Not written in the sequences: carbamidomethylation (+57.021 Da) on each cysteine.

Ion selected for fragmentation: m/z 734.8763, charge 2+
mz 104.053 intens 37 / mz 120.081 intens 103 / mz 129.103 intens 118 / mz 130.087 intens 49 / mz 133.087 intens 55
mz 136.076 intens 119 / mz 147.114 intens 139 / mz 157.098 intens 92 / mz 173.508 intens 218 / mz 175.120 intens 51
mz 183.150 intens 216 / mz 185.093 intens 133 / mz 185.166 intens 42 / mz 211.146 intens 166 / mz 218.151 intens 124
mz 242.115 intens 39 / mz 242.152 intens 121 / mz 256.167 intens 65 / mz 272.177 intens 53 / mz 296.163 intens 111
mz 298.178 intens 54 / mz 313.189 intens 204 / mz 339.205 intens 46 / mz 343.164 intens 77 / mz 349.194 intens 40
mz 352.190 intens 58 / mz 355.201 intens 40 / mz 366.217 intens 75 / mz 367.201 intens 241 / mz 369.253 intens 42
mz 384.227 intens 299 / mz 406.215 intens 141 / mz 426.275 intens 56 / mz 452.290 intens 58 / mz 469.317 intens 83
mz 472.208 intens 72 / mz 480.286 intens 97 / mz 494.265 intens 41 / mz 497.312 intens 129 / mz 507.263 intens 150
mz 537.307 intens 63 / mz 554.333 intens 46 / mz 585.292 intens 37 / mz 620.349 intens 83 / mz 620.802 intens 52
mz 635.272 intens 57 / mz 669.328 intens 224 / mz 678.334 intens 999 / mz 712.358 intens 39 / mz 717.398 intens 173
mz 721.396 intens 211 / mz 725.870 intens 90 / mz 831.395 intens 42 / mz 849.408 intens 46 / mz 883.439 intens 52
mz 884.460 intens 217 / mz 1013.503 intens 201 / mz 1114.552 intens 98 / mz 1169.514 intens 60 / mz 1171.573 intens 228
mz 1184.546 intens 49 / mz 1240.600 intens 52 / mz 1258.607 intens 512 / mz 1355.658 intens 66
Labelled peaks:
- 104.053: immonium M
- 129.103: y1-H2O+
- 130.087: y1-NH3+
- 136.076: immonium Y
- 147.114: y1+
- 157.098: internal PS-CO
- 183.150: a2+
- 185.093: internal PS
- 211.146: b2+
- 218.151: y2+
- 242.115: internal PSG
- 298.178: b3+
- 343.164: internal PSGT
- 349.194: y3+
- 355.201: b4+
- 406.215: y4+
- 472.208: internal PSGTE
- 507.263: y5+
- 585.292: b6+
- 620.349: y6+
- 620.802: y12-H2O++
- 635.272: internal PSGTEY
- 669.328: y13-H2O++
- 678.334: y13++
- 721.396: y7+
- 725.870: precursor-H2O++
- 831.395: b8-H2O+
- 849.408: b8+
- 884.460: y8+
- 1013.503: y9+
- 1114.552: y10+
- 1171.573: y11+
- 1240.600: y12-H2O+
- 1258.607: y12+
- 1355.658: y13+
Peptide candidates:
1. LPSGTEYTLTGMAK - very high, 99%
Calculated monoisotopic mass: 1467.7279 Da
Mass error: +6.9 ppm
Matched intensity: 65%
Bonds covered: 13 of 13
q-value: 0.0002
Protein: Arginine biosynthesis bifunctional protein ArgJ, mitochondrial (ARG7, Q04728)
Location: 191-204
Organism: Saccharomyces cerevisiae
Precursor neutral mass: 1467.738 Da

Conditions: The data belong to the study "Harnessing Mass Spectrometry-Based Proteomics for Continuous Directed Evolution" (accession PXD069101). Sample: Saccharomyces cerevisiae. Recorded for this sample: method: nano C18 LC, Orbitrap Fusion DDA, label-free. For digestion, trypsin was used. Ions fragmented via HCD.